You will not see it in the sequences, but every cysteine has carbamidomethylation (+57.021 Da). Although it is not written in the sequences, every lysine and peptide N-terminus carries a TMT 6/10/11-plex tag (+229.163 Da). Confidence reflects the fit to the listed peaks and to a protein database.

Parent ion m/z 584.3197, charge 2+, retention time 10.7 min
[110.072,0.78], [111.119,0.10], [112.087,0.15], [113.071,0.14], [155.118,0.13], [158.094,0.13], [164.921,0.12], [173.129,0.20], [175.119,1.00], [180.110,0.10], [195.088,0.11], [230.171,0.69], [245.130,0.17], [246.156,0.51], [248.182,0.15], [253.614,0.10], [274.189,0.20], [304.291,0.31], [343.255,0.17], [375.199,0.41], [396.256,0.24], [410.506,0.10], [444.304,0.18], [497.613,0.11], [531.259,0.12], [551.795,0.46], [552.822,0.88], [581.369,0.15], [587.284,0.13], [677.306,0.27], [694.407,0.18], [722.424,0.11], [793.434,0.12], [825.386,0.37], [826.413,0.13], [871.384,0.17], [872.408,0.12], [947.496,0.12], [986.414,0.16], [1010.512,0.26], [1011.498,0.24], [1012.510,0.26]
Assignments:
- 175.119: y1
- 110.072: H immonium
- 230.171: cleaved tag
- 246.156: y2
- 375.199: y3
- 825.386: y7
- 444.304: b2
- 343.255: b1
- 112.087: R-NH3 immonium
- 581.369: b3
- 587.284: y5
- 158.094: y1-NH3
- 793.434: b5
Leading candidate: ITHPDEAR - confident, 99%
Monoisotopic mass: 1166.6247 Da
Share of listed intensity explained: 45%
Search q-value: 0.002
Residues the ladder does not order: P4-D5

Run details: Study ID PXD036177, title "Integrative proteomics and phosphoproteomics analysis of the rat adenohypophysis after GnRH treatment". The biological material was derived from Rattus norvegicus. Conditions of this sample: material: adenohypophysis; multiplexed conditions: negative control and GnRH (gonadorelin) treated. Enzyme: trypsin. The instrument in this experiment was Q Exactive HF; ions were fragmented by HCD.